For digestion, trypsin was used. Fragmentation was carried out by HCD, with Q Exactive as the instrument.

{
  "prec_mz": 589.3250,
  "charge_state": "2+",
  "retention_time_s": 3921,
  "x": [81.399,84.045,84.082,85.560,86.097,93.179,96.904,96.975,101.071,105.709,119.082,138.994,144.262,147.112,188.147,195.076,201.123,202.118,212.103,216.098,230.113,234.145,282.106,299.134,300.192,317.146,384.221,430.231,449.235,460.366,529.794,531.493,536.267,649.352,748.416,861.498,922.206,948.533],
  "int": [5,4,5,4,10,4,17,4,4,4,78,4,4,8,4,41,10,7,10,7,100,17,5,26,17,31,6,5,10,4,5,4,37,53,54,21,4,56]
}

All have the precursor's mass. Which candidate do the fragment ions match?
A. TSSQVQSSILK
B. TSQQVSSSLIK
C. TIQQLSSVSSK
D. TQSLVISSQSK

D
Series b and y, matched ions: 1 for A, 3 for B, 2 for C and 11 for D.

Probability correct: 99%
Marked peaks: imm Q-NH3 at 84.05; imm K-NH3 at 84.08; imm L/I at 86.10; imm Q at 101.07; y1 at 147.11; internal SL at 201.12; a2 at 202.12; b2-H2O at 212.10; internal QS at 216.10; b2 at 230.11; y2 at 234.15; b3-H2O at 299.13; internal SLV at 300.19; b3 at 317.15; b4 at 430.23; y4 at 449.24; y10-H2O++ at 529.79; y5 at 536.27; y6 at 649.35; y7 at 748.42; y8 at 861.50; y9 at 948.53